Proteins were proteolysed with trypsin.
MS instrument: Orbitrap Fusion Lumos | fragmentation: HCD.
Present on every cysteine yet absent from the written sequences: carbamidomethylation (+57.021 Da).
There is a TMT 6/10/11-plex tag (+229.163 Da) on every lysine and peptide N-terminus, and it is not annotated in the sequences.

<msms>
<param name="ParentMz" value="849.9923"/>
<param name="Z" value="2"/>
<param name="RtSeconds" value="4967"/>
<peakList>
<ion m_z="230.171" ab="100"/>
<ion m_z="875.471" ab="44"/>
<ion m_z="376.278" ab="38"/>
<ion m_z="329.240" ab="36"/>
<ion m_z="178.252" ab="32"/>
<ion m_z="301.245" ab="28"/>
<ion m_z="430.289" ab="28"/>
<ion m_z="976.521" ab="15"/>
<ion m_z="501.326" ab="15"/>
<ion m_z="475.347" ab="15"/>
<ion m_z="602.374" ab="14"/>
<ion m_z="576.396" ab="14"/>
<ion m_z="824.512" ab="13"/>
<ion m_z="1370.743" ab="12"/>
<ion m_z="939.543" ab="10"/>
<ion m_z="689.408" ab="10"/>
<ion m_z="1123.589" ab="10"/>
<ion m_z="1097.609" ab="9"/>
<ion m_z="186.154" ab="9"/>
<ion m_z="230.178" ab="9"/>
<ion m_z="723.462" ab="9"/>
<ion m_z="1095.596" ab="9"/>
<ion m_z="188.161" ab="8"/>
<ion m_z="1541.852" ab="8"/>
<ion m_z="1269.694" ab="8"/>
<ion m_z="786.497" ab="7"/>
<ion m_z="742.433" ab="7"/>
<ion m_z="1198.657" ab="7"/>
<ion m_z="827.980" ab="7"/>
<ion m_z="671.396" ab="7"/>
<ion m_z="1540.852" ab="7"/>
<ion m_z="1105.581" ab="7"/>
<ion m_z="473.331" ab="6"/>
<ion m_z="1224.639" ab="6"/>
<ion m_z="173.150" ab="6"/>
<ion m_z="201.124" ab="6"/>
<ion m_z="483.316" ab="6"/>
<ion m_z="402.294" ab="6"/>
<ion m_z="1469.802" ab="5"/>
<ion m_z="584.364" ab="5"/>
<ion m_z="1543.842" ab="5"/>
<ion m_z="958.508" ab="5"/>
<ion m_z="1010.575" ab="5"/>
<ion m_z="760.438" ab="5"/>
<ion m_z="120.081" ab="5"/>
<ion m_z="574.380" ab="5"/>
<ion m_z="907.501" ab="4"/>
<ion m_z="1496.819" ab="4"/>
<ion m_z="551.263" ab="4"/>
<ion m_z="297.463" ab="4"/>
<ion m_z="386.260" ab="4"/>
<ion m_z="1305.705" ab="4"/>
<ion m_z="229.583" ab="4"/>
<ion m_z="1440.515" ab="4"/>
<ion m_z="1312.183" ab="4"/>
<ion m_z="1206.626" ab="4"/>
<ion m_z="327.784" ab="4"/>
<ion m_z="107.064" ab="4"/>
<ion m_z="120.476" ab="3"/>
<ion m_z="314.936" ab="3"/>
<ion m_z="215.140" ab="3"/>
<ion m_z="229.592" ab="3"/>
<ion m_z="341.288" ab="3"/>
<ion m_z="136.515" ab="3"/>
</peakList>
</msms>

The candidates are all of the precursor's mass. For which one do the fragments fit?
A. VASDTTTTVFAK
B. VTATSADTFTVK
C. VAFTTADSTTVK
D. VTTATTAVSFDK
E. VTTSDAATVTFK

Candidate B.

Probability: 99%
Ion assignments:
- 120.081: imm. F
- 201.124: TV internal
- 230.171: tag ion
- 301.245: a1
- 329.240: b1
- 376.278: y1
- 402.294: a2
- 430.289: b2
- 473.331: a3
- 475.347: y2
- 483.316: b3-18
- 501.326: b3
- 574.380: a4
- 576.396: y3
- 584.364: b4-18
- 602.374: b4
- 671.396: b5-18
- 689.408: b5
- 723.462: y4
- 742.433: b6-18
- 760.438: b6
- 824.512: y5
- 875.471: b7
- 939.543: y6
- 958.508: b8-18
- 976.521: b8
- 1010.575: y7
- 1095.596: a9
- 1097.609: y8
- 1105.581: b9-18
- 1123.589: b9
- 1198.657: y9
- 1206.626: b10-18
- 1224.639: b10
- 1269.694: y10
- 1305.705: b11-18
- 1370.743: y11